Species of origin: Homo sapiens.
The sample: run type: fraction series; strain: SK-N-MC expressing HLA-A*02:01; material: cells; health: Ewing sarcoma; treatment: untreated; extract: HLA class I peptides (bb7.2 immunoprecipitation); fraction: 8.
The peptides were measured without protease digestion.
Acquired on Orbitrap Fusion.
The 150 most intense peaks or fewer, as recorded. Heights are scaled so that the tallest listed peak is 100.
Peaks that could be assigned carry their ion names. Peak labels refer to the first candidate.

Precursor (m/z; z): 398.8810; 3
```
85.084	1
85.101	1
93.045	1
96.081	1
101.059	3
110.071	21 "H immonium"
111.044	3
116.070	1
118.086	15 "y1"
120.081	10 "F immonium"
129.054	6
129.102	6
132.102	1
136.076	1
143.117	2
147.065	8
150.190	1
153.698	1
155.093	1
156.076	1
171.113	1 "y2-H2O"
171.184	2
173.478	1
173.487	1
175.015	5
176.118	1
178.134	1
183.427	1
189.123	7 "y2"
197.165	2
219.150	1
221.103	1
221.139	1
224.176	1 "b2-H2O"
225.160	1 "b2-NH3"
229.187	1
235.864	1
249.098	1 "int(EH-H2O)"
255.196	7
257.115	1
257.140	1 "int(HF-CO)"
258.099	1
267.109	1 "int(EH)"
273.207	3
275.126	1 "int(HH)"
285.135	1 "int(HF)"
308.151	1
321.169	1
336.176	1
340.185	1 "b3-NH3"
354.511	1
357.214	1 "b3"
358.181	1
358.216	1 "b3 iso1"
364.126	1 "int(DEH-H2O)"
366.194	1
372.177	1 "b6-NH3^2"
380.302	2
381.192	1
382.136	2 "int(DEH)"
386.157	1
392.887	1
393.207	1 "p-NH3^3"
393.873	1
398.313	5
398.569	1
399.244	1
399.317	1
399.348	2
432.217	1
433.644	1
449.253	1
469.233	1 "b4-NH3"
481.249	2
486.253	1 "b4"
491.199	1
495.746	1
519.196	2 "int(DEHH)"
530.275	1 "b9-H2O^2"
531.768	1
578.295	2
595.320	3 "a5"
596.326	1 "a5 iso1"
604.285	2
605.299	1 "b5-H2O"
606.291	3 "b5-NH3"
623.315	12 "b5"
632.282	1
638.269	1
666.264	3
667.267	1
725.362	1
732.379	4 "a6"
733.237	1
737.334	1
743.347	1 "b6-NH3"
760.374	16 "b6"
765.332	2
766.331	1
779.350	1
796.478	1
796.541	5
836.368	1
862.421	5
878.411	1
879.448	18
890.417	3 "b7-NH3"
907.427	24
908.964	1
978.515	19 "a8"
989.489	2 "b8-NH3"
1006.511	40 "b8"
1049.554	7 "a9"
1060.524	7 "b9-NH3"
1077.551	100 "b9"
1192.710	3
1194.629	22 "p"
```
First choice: KIDEHHFVAV, probability 0.99
Formula: C55H83N15O15; Precursor mass error: +1.6 ppm; Bond coverage: 6 of 9; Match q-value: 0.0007; Protein match: L-aminoadipate-semialdehyde dehydrogenase-phosphopantetheinyl transferase (AASDHPPT, Q9NRN7); Position in protein: 234-243